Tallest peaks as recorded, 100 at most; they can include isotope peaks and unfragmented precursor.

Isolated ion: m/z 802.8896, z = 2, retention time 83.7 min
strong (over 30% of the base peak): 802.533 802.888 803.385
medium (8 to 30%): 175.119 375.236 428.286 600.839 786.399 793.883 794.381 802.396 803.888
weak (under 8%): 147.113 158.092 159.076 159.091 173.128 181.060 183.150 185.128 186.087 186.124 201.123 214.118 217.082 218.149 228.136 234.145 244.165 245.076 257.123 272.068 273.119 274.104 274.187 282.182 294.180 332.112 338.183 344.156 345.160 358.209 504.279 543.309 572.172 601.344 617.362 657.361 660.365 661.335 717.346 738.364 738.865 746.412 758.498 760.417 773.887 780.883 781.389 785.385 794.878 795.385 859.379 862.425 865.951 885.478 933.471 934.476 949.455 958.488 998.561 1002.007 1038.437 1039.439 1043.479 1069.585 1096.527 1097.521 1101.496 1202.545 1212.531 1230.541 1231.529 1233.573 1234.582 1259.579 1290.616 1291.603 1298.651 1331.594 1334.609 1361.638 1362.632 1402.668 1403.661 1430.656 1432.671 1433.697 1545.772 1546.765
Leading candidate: EC[Carbamidomethyl]DNALRELETVR
Certainty: very high, 99%
Calculated mass: 1603.7624 Da
Intensity explained: 53%
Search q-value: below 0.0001
Species: Homo sapiens
Measured neutral mass: 1603.765 Da
Residues whose order the peaks leave open: C2-D3, N4-R7
Annotation:
158.09 → y1-NH3
175.12 → y1
272.07 → b2-H2O
274.19 → y2
358.21 → y3-NH3
375.24 → y3
504.28 → y4
572.17 → b5-H2O
600.84 → y10^2+
601.34 → y10^2+ isotope
617.36 → y5
738.36 → y12^2+
738.87 → y12^2+ isotope
746.41 → y6
793.88 → p-H2O^2+
794.38 → p-H2O^2+ isotope
794.88 → p-H2O^2+ 2nd isotope
795.39 → p-H2O^2+ 3rd isotope
802.89 → p^2+
803.39 → p^2+ isotope
803.89 → p^2+ 2nd isotope
859.38 → b7
885.48 → y7-NH3
998.56 → y8-NH3
1069.59 → y9-NH3
1101.50 → b9
1202.55 → a10
1212.53 → b10-H2O
1230.54 → b10
1331.59 → b11
1402.67 → a12
1403.66 → a12 isotope
1430.66 → b12

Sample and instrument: Sample source (organism): Homo sapiens. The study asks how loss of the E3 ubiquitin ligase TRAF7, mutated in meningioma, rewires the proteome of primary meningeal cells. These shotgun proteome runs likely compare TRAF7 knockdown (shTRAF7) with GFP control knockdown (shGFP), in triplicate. The proteins were cleaved with trypsin. What were the spectra measured on? Q Exactive HF.